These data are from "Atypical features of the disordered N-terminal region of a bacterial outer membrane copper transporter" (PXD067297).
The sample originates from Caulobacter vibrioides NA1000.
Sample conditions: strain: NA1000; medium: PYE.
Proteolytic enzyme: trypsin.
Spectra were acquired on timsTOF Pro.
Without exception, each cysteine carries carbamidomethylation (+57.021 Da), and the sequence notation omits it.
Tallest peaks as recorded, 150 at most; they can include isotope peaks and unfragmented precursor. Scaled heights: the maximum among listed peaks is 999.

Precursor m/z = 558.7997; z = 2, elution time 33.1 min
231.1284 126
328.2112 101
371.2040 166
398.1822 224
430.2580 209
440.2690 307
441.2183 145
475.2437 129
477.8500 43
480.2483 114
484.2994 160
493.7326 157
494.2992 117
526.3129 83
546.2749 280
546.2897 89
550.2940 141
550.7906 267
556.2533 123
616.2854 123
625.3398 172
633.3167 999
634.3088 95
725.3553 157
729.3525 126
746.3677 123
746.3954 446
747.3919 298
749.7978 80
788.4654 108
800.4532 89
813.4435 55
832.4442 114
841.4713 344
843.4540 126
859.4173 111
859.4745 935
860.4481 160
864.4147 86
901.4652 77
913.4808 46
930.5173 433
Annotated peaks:
mz,ion
633.32,y(5)
859.47,y(7)
746.40,y(6)
930.52,y(8)
841.47,y(7)-18
747.39,y(6) 13C
546.27,y(4)
371.20,b(3)
484.30,b(4)
550.29,p-17^2
475.24,y(3)
616.29,y(5)-17
913.48,y(8)-17
Candidates:
1) WALLSAHYR - 0.99
PTMs: none; Formula: C53H77N15O12; Error: -2.5 ppm; Intensity explained: 54%; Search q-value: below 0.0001; Protein: Cysteine--tRNA ligase (cysS, B8GZS3); Position in protein: 294-302; Taxon: Caulobacter vibrioides; Neutral mass: 1115.585 Da